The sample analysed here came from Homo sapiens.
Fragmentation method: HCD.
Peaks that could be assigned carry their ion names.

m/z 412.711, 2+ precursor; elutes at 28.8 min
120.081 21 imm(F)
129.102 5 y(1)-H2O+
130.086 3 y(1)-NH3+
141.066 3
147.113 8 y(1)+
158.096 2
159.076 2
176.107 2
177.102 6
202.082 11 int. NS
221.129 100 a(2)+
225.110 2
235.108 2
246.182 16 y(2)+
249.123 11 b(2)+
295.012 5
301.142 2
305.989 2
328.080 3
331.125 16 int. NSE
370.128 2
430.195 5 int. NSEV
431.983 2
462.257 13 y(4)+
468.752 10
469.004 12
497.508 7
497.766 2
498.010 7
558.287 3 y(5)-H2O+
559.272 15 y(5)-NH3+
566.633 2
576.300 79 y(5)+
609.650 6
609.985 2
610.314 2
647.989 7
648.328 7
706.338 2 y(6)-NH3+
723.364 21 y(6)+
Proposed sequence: TFNSEVK
Assignment confidence: very high
Alternatives: -
Bond coverage: 5 of 6; From protein: Chloride intracellular channel protein 4 (CLIC4, Q9Y696); Species: Homo sapiens; Order not fixed by the main ion series: S4-E5